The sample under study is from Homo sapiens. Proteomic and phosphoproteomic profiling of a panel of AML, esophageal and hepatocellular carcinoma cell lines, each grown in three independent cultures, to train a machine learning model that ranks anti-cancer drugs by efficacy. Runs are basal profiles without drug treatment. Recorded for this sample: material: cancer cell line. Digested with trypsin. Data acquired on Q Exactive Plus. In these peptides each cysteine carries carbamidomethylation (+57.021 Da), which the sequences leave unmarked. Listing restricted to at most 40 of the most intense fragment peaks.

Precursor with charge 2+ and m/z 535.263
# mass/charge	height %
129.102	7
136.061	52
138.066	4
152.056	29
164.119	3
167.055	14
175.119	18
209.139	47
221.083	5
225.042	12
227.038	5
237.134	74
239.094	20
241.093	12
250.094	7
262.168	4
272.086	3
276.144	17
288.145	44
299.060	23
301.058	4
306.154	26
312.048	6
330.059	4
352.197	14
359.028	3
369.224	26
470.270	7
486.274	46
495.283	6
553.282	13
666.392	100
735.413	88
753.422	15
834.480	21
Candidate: HVS[+79.9663]PVTPPR
ID confidence: 0.99
Monoisotopic mass: 1068.5117 Da
Matched intensity: 60%
Protein: Disintegrin and metalloproteinase domain-containing protein 9 (ADAM9, Q13443)
Order taken from the database: H1-V2, P4-V5
Fragment ions:
- 175.12: y1
- 209.14: a2
- 237.13: b2
- 306.15: b3-H3PO4
- 352.20: y3-NH3
- 369.22: y3
- 470.27: y4
- 486.27: parent-H3PO4++
- 666.39: y6
- 735.41: y7-H3PO4
- 834.48: y8-H3PO4